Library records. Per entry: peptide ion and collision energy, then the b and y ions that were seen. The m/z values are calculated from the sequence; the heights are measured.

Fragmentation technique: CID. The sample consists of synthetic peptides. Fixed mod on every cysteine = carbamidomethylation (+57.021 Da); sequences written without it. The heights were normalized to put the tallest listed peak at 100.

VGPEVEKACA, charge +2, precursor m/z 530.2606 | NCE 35
250.086 = 2 y2
370.203 = 1 b7 2+
383.193 = 4 b4
405.721 = 1 b8 2+
449.218 = 5 y4
452.216 = 100 y8 2+
480.726 = 13 y9 2+
482.261 = 7 b5
485.737 = 12 b9 2+
578.260 = 13 y5
611.304 = 5 b6
677.329 = 9 y6
739.398 = 1 b7
806.371 = 2 y7
810.436 = 5 b8
903.424 = 2 y8
960.445 = 2 y9

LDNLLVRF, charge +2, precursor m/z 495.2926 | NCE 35
166.086 = 19 y1
229.118 = 18 b2
322.187 = 57 y2
324.216 = 2 y5 2+
343.161 = 23 b3
381.237 = 7 y6 2+
412.753 = 34 b7 2+
421.256 = 79 y3
438.751 = 40 y7 2+
456.245 = 40 b4
534.340 = 100 y4
569.329 = 28 b5
647.424 = 16 y5
668.398 = 18 b6
761.467 = 41 y6
824.499 = 30 b7
876.494 = 10 y7

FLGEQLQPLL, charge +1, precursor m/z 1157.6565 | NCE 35
447.224 = 1 b4
470.297 = 5 y4
575.282 = 7 b5
583.381 = 2 y5
688.366 = 13 b6
711.440 = 2 y6
816.425 = 100 b7
840.483 = 1 y7
897.504 = 5 y8
913.478 = 8 b8
1010.588 = 1 y9
1026.562 = 69 b9

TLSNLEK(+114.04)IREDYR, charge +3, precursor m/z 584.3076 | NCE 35
215.139 = 4 b2
338.182 = 19 y2
426.222 = 1 y6 2+
507.285 = 6 b8 2+
529.298 = 1 b5
547.291 = 4 y7 2+
611.812 = 8 y8 2+
668.354 = 5 y9 2+
707.370 = 10 b11 2+
725.376 = 11 y10 2+
768.892 = 100 y11 2+

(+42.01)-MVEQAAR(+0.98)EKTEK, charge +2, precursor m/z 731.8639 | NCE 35
273.127 = 10 b2
276.155 = 11 y2
377.203 = 28 y3
396.217 = 7 y6 2+
402.169 = 22 b3
415.197 = 5 b7 2+
467.254 = 5 y8 2+
479.719 = 3 b8 2+
505.298 = 41 y4
530.228 = 25 b4
531.283 = 21 y9 2+
543.766 = 19 b9 2+
594.290 = 8 b10 2+
595.804 = 14 y10 2+
601.265 = 65 b5
634.341 = 100 y5
645.338 = 63 y11 2+
658.811 = 5 b11 2+
672.302 = 61 b6
791.426 = 20 y6
829.387 = 5 b7
862.463 = 39 y7
933.500 = 32 y8
958.430 = 6 b8
1061.559 = 15 y9
1086.525 = 3 b9
1187.573 = 2 b10
1190.601 = 6 y10
1289.670 = 7 y11
1316.615 = 51 b11

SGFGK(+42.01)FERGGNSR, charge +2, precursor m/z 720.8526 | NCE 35
262.151 = 11 y2
292.129 = 10 b3
323.673 = 25 y6 2+
349.151 = 11 b4
376.194 = 8 y3
388.194 = 6 y7 2+
398.187 = 8 b7 2+
433.215 = 13 y4
461.728 = 10 y8 2+
476.238 = 5 b8 2+
490.237 = 100 y5
504.749 = 4 b9 2+
519.256 = 18 b5
533.259 = 8 b10 2+
546.781 = 21 y9 2+
575.292 = 23 y10 2+
590.281 = 8 b11 2+
633.797 = 15 b12 2+
646.338 = 57 y6
648.826 = 51 y11 2+
666.325 = 22 b6
677.337 = 16 y12 2+
775.381 = 10 y7
795.367 = 17 b7
922.449 = 10 y8
951.468 = 42 b8
1008.490 = 13 b9
1065.511 = 16 b10
1092.554 = 4 y9
1149.576 = 2 y10
1179.554 = 28 b11
1266.586 = 31 b12

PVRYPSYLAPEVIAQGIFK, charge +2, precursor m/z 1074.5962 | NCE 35
353.230 = 4 b3
407.265 = 2 y3
464.287 = 14 y4
516.293 = 5 b4
586.837 = 1 y11 2+
592.345 = 6 y5
613.346 = 2 b5
637.332 = 5 b11 2+
663.382 = 21 y6
686.867 = 5 b12 2+
700.378 = 4 b6
743.409 = 5 b13 2+
776.466 = 14 y7
778.927 = 4 b14 2+
816.953 = 1 y15 2+
842.956 = 3 b15 2+
863.441 = 11 b7
871.467 = 20 b16 2+
875.535 = 9 y8
928.009 = 5 b17 2+
976.525 = 45 b8
1001.543 = 11 b18 2+
1004.578 = 3 y9
1026.070 = 5 y18 2+
1047.562 = 100 b9
1101.630 = 52 y10
1144.615 = 2 b10
1172.667 = 25 y11
1273.658 = 25 b11
1285.751 = 7 y12
1372.726 = 26 b12
1448.815 = 4 y13
1485.810 = 38 b13
1535.847 = 2 y14
1556.847 = 25 b14
1632.900 = 12 y15
1684.906 = 22 b15
1741.927 = 8 b16
1795.963 = 8 y16
1855.011 = 17 b17

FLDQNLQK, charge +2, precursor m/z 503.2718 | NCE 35
147.113 = 2 y1
261.160 = 25 b2
275.171 = 3 y2
373.196 = 2 y6 2+
376.187 = 6 b3
388.255 = 3 y3
429.738 = 4 y7 2+
618.288 = 2 b5
630.357 = 10 y5
731.372 = 4 b6
745.384 = 100 y6
858.468 = 6 y7
859.431 = 11 b7

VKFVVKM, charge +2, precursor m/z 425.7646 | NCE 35
150.058 = 11 y1
228.171 = 30 b2
278.153 = 10 y2
312.183 = 1 y5 2+
351.239 = 7 b6 2+
375.239 = 8 b3
376.230 = 22 y6 2+
377.222 = 8 y3
474.307 = 10 b4
476.290 = 11 y4
573.376 = 18 b5
623.359 = 100 y5
701.471 = 20 b6
751.453 = 3 y6

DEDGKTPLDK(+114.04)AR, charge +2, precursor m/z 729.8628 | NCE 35
245.077 = 2 b2
360.104 = 2 b3
417.125 = 5 b4
457.756 = 3 y7 2+
488.294 = 34 y3
521.804 = 2 y8 2+
545.220 = 11 b5
550.315 = 27 y9 2+
603.321 = 7 y4
607.828 = 16 y10 2+
646.268 = 30 b6
672.349 = 33 y11 2+
716.405 = 3 y5
813.458 = 100 y6
856.405 = 2 b8
914.505 = 54 y7
971.432 = 14 b9
1042.600 = 2 y8
1099.622 = 1 y9
1214.649 = 1 y10
1284.607 = 2 b11

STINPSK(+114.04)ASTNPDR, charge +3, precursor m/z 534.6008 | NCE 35
175.119 = 3 y1
189.087 = 11 b2
251.124 = 1 y4 2+
302.171 = 6 b3
345.164 = 3 y6 2+
380.683 = 2 y7 2+
387.199 = 37 y3
416.214 = 26 b4
421.722 = 4 b7 2+
457.241 = 16 b8 2+
501.242 = 36 y4
501.752 = 10 y8 2+
513.267 = 3 b5
545.268 = 5 y9 2+
551.280 = 5 b10 2+
593.794 = 100 y10 2+
600.299 = 5 b6
602.289 = 24 y5
608.302 = 15 b11 2+
650.816 = 68 y11 2+
689.321 = 24 y6
707.358 = 79 y12 2+
714.342 = 1 b13 2+
757.882 = 2 y13 2+
760.358 = 8 y7
842.437 = 3 b7
913.474 = 3 b8
1000.506 = 1 b9

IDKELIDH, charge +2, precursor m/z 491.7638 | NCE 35
156.077 = 17 y1
229.118 = 9 b2
243.632 = 1 b4 2+
249.140 = 1 y4 2+
271.104 = 25 y2
356.716 = 3 b6 2+
357.213 = 7 b3
377.708 = 100 y6 2+
384.188 = 22 y3
414.229 = 5 b7 2+
435.222 = 45 y7 2+
486.256 = 5 b4
497.272 = 15 y4
599.340 = 23 b5
626.314 = 43 y5
712.424 = 16 b6
754.409 = 31 y6
827.451 = 29 b7
869.436 = 20 y7

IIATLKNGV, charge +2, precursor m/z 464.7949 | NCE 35
227.175 = 41 b2
298.213 = 10 b3
351.711 = 2 y7 2+
399.260 = 8 b4
406.255 = 27 b8 2+
408.253 = 1 y8 2+
417.246 = 9 y4
512.344 = 5 b5
530.330 = 10 y5
631.377 = 18 y6
640.439 = 1 b6
702.414 = 100 y7
754.482 = 1 b7
811.504 = 3 b8
815.499 = 2 y8

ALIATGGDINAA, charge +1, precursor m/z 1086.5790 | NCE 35
527.319 = 2 b6
560.267 = 1 y6
584.340 = 2 b7
617.289 = 5 y7
699.367 = 21 b8
718.337 = 15 y8
789.374 = 19 y9
812.451 = 35 b9
902.458 = 9 y10
926.494 = 24 b10
997.531 = 100 b11